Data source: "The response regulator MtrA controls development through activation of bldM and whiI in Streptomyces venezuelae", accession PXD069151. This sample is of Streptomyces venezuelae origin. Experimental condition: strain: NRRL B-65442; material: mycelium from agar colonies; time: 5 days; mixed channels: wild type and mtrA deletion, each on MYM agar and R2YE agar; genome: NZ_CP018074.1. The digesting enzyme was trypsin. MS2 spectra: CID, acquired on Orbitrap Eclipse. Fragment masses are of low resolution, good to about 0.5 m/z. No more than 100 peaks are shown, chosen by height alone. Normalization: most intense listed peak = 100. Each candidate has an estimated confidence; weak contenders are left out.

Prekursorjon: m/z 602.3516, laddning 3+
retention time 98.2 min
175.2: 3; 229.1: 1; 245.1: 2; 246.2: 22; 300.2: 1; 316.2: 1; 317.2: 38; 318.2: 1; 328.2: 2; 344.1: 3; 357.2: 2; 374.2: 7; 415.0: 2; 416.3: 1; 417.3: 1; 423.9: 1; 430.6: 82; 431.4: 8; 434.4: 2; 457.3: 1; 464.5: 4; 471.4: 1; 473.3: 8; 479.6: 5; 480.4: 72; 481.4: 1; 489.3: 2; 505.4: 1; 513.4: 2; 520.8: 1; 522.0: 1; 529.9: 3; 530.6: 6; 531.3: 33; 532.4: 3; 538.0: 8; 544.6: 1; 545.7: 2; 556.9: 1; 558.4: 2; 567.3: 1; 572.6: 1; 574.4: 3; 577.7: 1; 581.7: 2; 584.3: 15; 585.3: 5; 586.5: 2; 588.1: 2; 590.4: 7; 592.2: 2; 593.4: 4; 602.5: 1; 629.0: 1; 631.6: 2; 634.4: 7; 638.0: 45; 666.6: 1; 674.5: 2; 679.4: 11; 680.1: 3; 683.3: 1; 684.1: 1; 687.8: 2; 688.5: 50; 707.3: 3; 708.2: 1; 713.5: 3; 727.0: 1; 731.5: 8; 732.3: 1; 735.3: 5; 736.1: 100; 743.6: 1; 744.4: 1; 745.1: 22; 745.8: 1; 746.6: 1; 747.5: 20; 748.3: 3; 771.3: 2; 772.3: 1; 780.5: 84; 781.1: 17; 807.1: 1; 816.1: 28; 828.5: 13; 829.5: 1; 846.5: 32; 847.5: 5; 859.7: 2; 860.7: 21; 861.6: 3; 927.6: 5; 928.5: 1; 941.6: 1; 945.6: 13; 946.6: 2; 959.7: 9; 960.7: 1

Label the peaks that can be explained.
- y(1), 175.2
- y(2), 246.2
- y(3), 317.2
- y(9)(2+), 473.3
- b(6)(2+), 480.4
- y(10)(2+), 529.9
- y(5), 531.3
- y(5) iso1, 532.4
- b(7)(2+), 538.0
- b(8)-H2O(2+), 593.4
- b(3), 634.4
- b(9)(2+), 638.0
- b(10)-H2O(2+), 679.4
- b(10)(2+), 688.5
- y(7)-H2O, 713.5
- y(7), 731.5
- b(11)-H2O(2+), 736.1
- b(11)(2+), 745.1
- b(4), 747.5
- b(4) iso1, 748.3
- b(12)(2+), 780.5
- b(13)(2+), 816.1
- y(8)-H2O, 828.5
- y(8)-H2O iso1, 829.5
- y(8), 846.5
- y(8) iso1, 847.5
- b(5), 860.7
- b(5) iso1, 861.6
- y(9)-H2O, 927.6
- y(9)-H2O iso1, 928.5
- y(9), 945.6
- y(9) iso1, 946.6
- b(6), 959.7
- b(6) iso1, 960.7

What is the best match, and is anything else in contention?
(+304.21)-SIELLVDEATLAAR
Conf.: 99%

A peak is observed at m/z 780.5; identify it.
The peak at m/z 780.5 is b(12)(2+): the first 12 residues (SIELLVDEATLA), charge 2+.

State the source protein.
Dihydroxy-acid dehydratase (ilvD, A0A5P2D5L1), residues 560 to 573.

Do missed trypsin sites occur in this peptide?
No site was missed.

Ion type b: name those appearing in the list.
b3, b4, b5, b6, b7, b9, b10, b11, b12 and b13.